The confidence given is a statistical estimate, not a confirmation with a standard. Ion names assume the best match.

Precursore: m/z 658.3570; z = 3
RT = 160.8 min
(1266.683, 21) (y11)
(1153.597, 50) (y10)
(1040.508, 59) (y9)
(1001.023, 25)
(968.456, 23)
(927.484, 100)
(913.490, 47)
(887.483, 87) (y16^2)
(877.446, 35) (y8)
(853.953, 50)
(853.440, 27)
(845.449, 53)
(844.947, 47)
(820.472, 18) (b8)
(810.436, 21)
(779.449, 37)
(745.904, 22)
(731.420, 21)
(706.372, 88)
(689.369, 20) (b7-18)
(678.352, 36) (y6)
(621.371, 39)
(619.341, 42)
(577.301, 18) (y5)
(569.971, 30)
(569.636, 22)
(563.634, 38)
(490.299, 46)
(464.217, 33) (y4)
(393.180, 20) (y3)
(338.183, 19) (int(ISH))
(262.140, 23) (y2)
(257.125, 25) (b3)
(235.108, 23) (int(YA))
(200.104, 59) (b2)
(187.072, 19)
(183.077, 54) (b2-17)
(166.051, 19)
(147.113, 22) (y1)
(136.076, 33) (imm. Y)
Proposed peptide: AQGLISHIIYAQTLAMDK
How sure: confident
Formula: C88H145N23O26S; Error: +2.0 ppm; Intensity explained: 44%; Measured neutral mass: 1972.049 Da; Order not fixed by the main ion series: A1-Q2, L4-H7, A11-Q12

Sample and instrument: The sample was obtained from Mus musculus. The sample: material: primary hepatocytes; genotype: liver-specific Cluh knockout. Proteins were proteolysed with trypsin. The instrument in this experiment was Q Exactive; ions were fragmented by HCD.